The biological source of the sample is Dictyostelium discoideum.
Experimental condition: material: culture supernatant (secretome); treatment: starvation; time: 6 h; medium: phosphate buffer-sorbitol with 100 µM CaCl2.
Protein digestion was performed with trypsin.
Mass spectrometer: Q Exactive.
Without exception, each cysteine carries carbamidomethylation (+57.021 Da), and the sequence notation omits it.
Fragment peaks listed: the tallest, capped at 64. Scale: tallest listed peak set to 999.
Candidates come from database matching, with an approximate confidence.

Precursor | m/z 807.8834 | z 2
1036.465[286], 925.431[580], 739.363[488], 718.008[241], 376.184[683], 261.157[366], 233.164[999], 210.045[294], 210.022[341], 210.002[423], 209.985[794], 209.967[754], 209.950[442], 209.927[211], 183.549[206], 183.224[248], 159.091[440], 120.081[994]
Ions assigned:
120.081: imm F
159.091: imm W
233.164: a2
261.157: b2
376.184: b3
739.363: y6
925.431: y7
1036.465: y8-17
Candidate: FLDWQWNDYLSK (high, 90%)
Modifications: none; Formula: C78H103N17O21; Monoisotopic mass: 1613.7514 Da; Intensity explained: 55%; Protein match: Peptidase C45 hydrolase domain-containing protein (DDB_G0286197, Q54M57); Residues: 107-118